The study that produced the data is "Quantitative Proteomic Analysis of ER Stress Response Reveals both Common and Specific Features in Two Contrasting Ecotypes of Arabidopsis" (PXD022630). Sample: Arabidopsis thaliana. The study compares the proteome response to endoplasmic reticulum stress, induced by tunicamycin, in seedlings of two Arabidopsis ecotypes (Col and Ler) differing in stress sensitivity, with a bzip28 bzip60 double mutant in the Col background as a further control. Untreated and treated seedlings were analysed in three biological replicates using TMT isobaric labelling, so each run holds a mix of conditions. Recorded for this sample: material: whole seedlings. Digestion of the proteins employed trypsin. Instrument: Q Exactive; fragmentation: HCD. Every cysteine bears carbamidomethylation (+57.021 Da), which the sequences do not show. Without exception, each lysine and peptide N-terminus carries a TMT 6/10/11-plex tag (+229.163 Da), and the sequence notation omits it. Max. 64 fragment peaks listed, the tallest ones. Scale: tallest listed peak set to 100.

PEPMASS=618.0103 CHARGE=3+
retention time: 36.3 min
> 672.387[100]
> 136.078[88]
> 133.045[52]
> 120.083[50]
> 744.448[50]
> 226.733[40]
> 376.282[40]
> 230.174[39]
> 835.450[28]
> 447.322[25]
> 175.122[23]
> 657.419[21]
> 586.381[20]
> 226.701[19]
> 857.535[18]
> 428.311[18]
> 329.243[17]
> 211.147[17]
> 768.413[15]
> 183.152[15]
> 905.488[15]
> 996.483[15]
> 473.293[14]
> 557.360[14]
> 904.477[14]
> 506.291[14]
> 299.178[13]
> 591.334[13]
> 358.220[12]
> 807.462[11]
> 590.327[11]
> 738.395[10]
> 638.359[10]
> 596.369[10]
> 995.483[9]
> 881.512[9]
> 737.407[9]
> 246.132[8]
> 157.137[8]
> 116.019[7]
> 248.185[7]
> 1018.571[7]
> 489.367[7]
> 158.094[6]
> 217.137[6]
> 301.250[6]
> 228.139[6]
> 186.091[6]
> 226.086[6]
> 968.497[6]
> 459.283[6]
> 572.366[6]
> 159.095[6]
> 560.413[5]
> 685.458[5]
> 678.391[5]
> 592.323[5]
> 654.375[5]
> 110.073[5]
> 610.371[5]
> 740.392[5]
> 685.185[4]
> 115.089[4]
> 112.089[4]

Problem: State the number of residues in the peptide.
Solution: 14 residues.

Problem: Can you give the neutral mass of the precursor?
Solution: From (m/z − 1.00728) × 3 we get 1851.009 Da.

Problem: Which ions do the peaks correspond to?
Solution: 175.12: y1 +R; 473.29: y4 +NAI; 586.38: y5 +L; 657.42: y6 +A; 744.45: y7 +S; 857.54: y8 +L; 329.24: b1 +V; 428.31: b2 +V; 557.36: b3 +E; 672.39: b4 +D; 835.45: b5 +Y; 995.48: b6 +C; 158.09: y1-NH3; 654.38: b4-H2O; 301.25: a1; 807.46: a5; 186.09: internal NA; 228.14: internal LN; 299.18: internal ALN; 112.09: R-NH3 immonium; 133.05: C(cam) immonium; 136.08: Y immonium; 230.17: whole tag

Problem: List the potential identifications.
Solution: VVEDYCLSALNAIR (high)

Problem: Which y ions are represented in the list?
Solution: y1, y4, y5, y6, y7 and y8.

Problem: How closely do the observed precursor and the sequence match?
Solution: The m/z calculates to 617.9994, so the error is +17.7 ppm.

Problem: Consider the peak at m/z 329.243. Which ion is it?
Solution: The ion b1 accounts for m/z 329.243: the first residue (V), charge 1+.

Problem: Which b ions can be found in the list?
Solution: b1, b2, b3, b4, b5 and b6.